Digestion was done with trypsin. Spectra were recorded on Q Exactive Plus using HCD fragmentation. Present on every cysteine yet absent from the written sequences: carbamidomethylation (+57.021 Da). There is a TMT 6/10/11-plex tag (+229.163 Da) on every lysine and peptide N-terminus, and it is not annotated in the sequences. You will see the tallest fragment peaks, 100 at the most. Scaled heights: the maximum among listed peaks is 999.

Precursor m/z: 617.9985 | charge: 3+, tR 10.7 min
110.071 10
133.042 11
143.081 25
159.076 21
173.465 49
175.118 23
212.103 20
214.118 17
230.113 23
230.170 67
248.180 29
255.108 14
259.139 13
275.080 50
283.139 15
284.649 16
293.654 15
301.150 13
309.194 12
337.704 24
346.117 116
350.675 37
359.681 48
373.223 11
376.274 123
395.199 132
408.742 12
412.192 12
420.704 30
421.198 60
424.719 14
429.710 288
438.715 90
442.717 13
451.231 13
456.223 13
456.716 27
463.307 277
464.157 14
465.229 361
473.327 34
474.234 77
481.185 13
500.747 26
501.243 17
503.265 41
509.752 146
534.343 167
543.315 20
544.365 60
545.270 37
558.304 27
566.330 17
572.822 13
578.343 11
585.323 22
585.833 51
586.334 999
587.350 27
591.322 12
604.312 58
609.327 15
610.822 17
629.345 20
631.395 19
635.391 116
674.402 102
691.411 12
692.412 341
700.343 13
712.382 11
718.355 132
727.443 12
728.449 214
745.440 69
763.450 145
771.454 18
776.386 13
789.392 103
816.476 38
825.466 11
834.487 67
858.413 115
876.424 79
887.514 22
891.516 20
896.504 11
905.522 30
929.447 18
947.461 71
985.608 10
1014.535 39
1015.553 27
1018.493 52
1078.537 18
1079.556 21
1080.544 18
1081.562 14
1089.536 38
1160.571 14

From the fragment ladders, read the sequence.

Precursor m/z = 617.9985, charge = 3+, neutral mass = 1850.974 Da.

y series, C-terminal end first, starting from the mass of water plus a proton (19.018):
y1 376.274: +357.256 = K(+229.16)
y2 463.307: +87.033 = S
y3 534.343: +71.036 = A
y4 635.391: +101.048 = T
y5 692.412: +57.021 = G
y6 763.450: +71.038 = A
y7 834.487: +71.037 = A
y8 905.522: +71.035 = A
Interval from the last y ion to the full peptide (MH+): 946.46 = a stretch of undetermined residues

b series, N-terminal end first, starting from the mass of a proton (1.007):
b 503.265: +502.258 = possibly C(+57.02) + L/I, or S + W, after taking off the terminal +229.16 (order not shown)
b 604.312: +101.047 = T
b 718.355: +114.043 = N
b 789.392: +71.037 = A
b 876.424: +87.032 = S
b 947.461: +71.037 = A
b 1018.493: +71.032 = A
b 1089.536: +71.043 = A
b 1160.571: +71.035 = A

Partial sequence: {502.258}TNASAAAAGTASK.

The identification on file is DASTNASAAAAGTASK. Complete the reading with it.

502.258: [TMT6plex]-DAS, 502.259 by calculation
Its calculated mass is 1850.974 Da, and the precursor gives 1850.974.

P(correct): 99%
Peak labels:
mz,ion
692.41,y5+
463.31,y2+
534.34,y3+
763.45,y6+
718.36,b5+
376.27,y1+
635.39,y4+
858.41,b7-H2O+
789.39,b6+
674.40,y5-H2O+
876.42,b7+
947.46,b8+
745.44,y6-H2O+
834.49,y7+
230.17,cleaved tag
604.31,b4+
1018.49,b9+
503.27,b3+
816.48,y7-H2O+
1089.54,b10+
905.52,y8+
337.70,y5-H2O++
230.11,internal ASA
887.51,y8-H2O+
212.10,internal ASA-H2O
929.45,b8-H2O+
214.12,internal AAA
1160.57,b11+
301.15,internal ASAA
700.34,b5-H2O+
408.74,y7-H2O++
309.19,y4-H2O++
373.22,y6-H2O++